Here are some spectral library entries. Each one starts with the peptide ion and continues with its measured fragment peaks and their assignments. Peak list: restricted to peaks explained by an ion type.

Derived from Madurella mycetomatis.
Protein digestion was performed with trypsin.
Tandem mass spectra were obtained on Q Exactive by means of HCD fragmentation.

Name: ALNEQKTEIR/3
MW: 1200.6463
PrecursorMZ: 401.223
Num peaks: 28
157.134 64 a2
158.092 15 y1-NH3
175.119 84 y1
185.129 10 b2
203.103 5 internal TE-CO
213.087 8 internal TE-H2O
216.099 26 internal NE-CO
226.082 11 internal NE-H2O
228.134 19 internal LN
231.097 15 internal TE
244.093 19 internal NE
271.176 13 a3
288.203 100 y2
372.154 10 internal NEQ
378.722 11 y6-H2O++
379.216 21 y6-NH3++
399.234 8 y3-H2O
417.246 28 y3
443.245 11 y7-H2O++
448.731 8 b8-H2O++
500.282 14 y4-H2O
509.275 10 y8++
518.293 86 y4
629.366 10 y5-NH3
646.388 79 y5
757.420 22 y6-NH3
774.445 31 y6
903.487 14 y7
Confidence in the match: 0.99

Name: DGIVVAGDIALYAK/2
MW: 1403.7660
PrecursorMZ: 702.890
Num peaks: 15
147.113 21 y1
173.055 6 b2
200.141 13 y2-H2O
201.123 11 y2-NH3
218.150 17 y2
228.134 17 internal VAG
258.145 43 a3
286.139 100 b3
381.213 35 y3
385.209 23 b4
494.298 13 y4
565.334 15 y5
678.419 14 y6
850.470 25 y8
921.508 28 y9
Confidence in the match: 0.99

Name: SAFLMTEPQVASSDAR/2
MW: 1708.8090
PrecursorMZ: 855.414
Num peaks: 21
159.076 10 b2
175.119 8 y1
219.114 5 internal AF
226.119 11 internal PQ
246.156 38 y2
261.159 11 internal FL
288.135 6 b3-H2O
306.145 45 b3
325.187 5 internal PQV
344.158 5 y3-NH3
396.227 5 internal PQVA
419.230 8 b4
535.250 6 y5
606.281 14 y6
705.349 7 y7
912.453 7 y9-H2O
930.464 100 y9
1059.503 17 y10
1160.562 38 y11
1291.583 24 y12
1404.678 8 y13
Confidence in the match: 0.99